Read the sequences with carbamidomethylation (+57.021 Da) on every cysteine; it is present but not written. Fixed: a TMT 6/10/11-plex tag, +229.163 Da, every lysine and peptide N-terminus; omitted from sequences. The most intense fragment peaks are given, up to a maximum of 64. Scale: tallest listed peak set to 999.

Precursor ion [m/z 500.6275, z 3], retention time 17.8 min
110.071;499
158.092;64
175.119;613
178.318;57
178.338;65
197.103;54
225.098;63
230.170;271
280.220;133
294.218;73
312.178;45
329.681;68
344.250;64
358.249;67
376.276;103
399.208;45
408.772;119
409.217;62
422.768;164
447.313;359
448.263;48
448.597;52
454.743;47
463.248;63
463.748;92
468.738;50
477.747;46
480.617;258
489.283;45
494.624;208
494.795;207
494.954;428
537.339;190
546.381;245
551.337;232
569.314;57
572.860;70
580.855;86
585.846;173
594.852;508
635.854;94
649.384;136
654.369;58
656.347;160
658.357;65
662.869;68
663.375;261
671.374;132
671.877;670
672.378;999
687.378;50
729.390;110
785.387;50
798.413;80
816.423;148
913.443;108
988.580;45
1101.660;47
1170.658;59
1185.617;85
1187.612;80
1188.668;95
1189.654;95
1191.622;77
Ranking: {"KQESGISHR": "near certain"}
Formula: C58[13C]8H112N18[15N]2O19
Theoretical neutral mass: 1498.8622 Da
Mass error: -1.0 ppm
Explained intensity: 46%
Bond coverage: 8 of 8
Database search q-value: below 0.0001
Taxon: Homo sapiens
Peaks accounted for: imm H = 110.071, y1-NH3 = 158.092, y1 = 175.119, internal SH-CO = 197.103, internal SH = 225.098, cleaved tag = 230.170, b1^2 = 294.218, y2 = 312.178, b2^2 = 358.249, y3 = 399.208, b3^2 = 422.768, p-H2O^3 = 494.624, b5^2 = 494.795, p-NH3^3 = 494.954, b6^2 = 551.337, y5 = 569.314, b7-H2O^2 = 585.846, b7^2 = 594.852, b8-H2O^2 = 654.369, y6 = 656.347, b8^2 = 663.375, y7 = 785.387, y8 = 913.443, b5 = 988.580, b6 = 1101.660

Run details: Sample origin: Homo sapiens. Sample details: material: cultured cells. Protein cleavage by trypsin. MS2 spectra: HCD, acquired on Orbitrap Fusion Lumos.